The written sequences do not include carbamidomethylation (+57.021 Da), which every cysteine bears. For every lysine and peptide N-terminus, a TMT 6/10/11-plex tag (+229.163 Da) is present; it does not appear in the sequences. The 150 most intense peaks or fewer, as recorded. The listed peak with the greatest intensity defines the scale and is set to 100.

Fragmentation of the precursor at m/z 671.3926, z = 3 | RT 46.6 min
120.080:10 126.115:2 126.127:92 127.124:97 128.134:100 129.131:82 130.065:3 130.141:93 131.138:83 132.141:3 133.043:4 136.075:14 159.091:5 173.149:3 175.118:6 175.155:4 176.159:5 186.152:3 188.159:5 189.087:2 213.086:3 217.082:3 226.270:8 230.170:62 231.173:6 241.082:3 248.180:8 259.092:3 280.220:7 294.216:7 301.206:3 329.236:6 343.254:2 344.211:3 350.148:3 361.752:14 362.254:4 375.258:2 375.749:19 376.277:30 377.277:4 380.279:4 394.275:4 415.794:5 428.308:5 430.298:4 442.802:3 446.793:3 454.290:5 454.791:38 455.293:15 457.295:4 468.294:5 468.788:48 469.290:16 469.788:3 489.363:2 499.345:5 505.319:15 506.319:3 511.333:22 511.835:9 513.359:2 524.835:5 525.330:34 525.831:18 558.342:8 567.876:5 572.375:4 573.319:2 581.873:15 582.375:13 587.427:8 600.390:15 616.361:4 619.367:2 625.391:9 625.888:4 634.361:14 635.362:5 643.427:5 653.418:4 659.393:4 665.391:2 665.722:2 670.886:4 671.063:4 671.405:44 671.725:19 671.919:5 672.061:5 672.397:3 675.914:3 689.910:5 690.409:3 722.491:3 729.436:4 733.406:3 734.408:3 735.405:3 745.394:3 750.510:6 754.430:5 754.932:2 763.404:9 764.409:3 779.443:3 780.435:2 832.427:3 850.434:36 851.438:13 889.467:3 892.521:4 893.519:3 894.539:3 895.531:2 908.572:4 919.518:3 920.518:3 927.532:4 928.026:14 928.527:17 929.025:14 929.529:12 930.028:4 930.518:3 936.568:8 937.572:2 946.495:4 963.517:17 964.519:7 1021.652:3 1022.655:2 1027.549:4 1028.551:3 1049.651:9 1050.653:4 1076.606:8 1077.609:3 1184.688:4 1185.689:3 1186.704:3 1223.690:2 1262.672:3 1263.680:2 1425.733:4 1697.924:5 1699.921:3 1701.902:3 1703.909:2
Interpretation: KYWLISEEEK (0.99)
PTMs: only the fixed ones
Molecular formula: C86[13C]12H153N16[15N]3O25
Intensity explained: 67%
Cleavages seen: 9 of 9
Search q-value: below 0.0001
Protein match: F-box only protein 3 (FBXO3, Q9UK99)
Stretches of unproven order: none
Ions assigned: tag reporter = 126.12; tag reporter = 126.13; tag reporter = 127.12; tag reporter = 128.13; tag reporter = 129.13; tag reporter = 130.14; tag reporter = 131.14; tag reporter isotope = 132.14; immonium Y = 136.08; immonium W = 159.09; internal SE-CO = 189.09; internal SE = 217.08; tag ion = 230.17; tag ion isotope = 231.17; internal EE-H2O = 241.08; internal EE = 259.09; b1 2+ = 294.22; internal YW = 350.15; b2 2+ = 375.75; y1 = 376.28; y1 isotope = 377.28; b3 2+ = 468.79; b3 2+ isotope = 469.29; b3 2+ 2nd isotope = 469.79; y2 = 505.32; y2 isotope = 506.32; b4 2+ = 525.33; b4 2+ isotope = 525.83; b5 2+ = 581.87; b5 2+ isotope = 582.38; b1 = 587.43; b6 2+ = 625.39; b6 2+ isotope = 625.89; y3 = 634.36; y3 isotope = 635.36; p-H2O 3+ = 665.39; p-H2O 3+ isotope = 665.72; b7 2+ = 689.91; b7 2+ isotope = 690.41; a2 = 722.49; y4-H2O = 745.39; b8 2+ = 754.43; b8 2+ isotope = 754.93; y4 = 763.40; y4 isotope = 764.41; y5-H2O = 832.43; y5 = 850.43; y5 isotope = 851.44; a3 = 908.57; b3 = 936.57; b3 isotope = 937.57; y6-NH3 = 946.50; y6 = 963.52; y6 isotope = 964.52; a4 = 1021.65; a4 isotope = 1022.66; b4 = 1049.65; b4 isotope = 1050.65; y7 = 1076.61; y7 isotope = 1077.61; y8 = 1262.67; y8 isotope = 1263.68; y9 = 1425.73

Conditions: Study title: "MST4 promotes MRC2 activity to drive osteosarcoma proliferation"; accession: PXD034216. The sample was sourced from Homo sapiens. Enzyme used for proteolysis: trypsin. The measurements used Orbitrap Fusion as the mass spectrometer and HCD for fragmentation.